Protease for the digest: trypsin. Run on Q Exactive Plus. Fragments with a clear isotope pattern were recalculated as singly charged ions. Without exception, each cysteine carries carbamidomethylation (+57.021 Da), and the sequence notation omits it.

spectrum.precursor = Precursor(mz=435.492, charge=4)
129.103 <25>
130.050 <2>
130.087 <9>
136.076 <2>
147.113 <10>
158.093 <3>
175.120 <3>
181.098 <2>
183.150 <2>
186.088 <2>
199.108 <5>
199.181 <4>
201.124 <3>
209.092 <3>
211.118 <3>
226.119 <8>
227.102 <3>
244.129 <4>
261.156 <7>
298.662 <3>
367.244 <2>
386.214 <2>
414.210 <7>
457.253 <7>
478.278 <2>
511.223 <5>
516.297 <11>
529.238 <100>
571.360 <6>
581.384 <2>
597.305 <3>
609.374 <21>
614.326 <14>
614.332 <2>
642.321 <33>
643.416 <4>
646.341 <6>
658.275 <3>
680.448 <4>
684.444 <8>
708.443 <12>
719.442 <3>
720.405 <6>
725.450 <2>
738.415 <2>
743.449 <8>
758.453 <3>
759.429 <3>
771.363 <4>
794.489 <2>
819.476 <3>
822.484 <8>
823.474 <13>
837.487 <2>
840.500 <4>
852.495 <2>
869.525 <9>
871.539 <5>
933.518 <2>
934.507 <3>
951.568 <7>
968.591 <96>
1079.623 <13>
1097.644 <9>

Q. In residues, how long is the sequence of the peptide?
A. It has 15 residues.

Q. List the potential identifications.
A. ARGEDIEPLRLEVNK
Confidence: confident

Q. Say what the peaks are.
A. 129.10 is y1-H2O; 130.09 is y1-NH3; 147.11 is y1; 199.11 is internal-EP-CO; 209.09 is internal-EP-H2O; 211.12 is b2-NH3; 227.10 is internal-EP; 244.13 is y2-NH3; 261.16 is y2; 367.24 is internal-PLR; 386.21 is a4; 414.21 is b4; 511.22 is b5-H2O; 529.24 is b5; 609.37 is internal-PLRLE; 614.33 is a6; 642.32 is b6; 708.44 is internal-PLRLEV; 758.45 is y6; 771.36 is b7; 871.54 is y7; 951.57 is y8-NH3; 968.59 is y8; 1079.62 is y9-H2O